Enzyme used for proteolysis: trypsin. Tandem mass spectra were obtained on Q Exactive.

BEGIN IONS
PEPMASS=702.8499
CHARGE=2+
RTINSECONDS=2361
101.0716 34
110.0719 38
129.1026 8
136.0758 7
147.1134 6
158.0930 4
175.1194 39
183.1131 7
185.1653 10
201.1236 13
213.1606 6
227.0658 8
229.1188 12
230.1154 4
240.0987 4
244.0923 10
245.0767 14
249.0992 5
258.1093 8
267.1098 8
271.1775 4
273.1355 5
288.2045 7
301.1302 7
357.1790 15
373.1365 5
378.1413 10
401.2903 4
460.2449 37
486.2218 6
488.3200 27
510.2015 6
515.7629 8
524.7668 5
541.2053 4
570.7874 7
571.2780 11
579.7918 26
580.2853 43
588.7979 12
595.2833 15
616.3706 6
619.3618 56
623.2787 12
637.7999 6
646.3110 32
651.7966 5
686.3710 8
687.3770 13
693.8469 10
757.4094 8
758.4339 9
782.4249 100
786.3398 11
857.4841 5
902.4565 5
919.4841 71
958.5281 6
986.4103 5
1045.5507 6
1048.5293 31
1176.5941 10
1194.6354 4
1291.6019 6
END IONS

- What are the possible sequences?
  LDQEHYMSLIR
Posterior probability: 99%
Runners-up: none

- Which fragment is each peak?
  175.1194 is y1+ | 288.2045 is y2+ | 401.2903 is y3+ | 488.3200 is y4+ | 619.3618 is y5+ | 782.4249 is y6+ | 919.4841 is y7+ | 460.2449 is y7++ | 1048.5293 is y8+ | 524.7668 is y8++ | 1176.5941 is y9+ | 588.7979 is y9++ | 1291.6019 is y10+ | 646.3110 is y10++ | 229.1188 is b2+ | 357.1790 is b3+ | 486.2218 is b4+ | 623.2787 is b5+ | 786.3398 is b6+ | 158.0930 is y1-NH3+ | 271.1775 is y2-NH3+ | 902.4565 is y7-NH3+ | 515.7629 is y8-H2O++ | 579.7918 is y9-H2O++ | 580.2853 is y9-NH3++ | 637.7999 is y10-NH3++ | 986.4103 is b8-H2O+ | 201.1236 is a2+ | 595.2833 is a5+ | 693.8469 is p-H2O++ | 230.1154 is internal QE-CO | 240.0987 is internal QE-H2O | 244.0923 is internal DQ | 249.0992 is internal EH-H2O | 258.1093 is internal QE | 267.1098 is internal EH | 273.1355 is internal HY-CO | 301.1302 is internal HY | 373.1365 is internal DQE | 101.0716 is immonium Q | 110.0719 is immonium H | 136.0758 is immonium Y

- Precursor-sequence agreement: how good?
  Error -1.1 ppm vs. calculated m/z 702.8506.

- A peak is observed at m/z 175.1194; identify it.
  m/z 175.1194 is labelled y1+, which refers to the last residue (R), charge 1+.

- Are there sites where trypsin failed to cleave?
  No, none.

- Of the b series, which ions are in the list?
  b2, b3, b4, b5 and b6.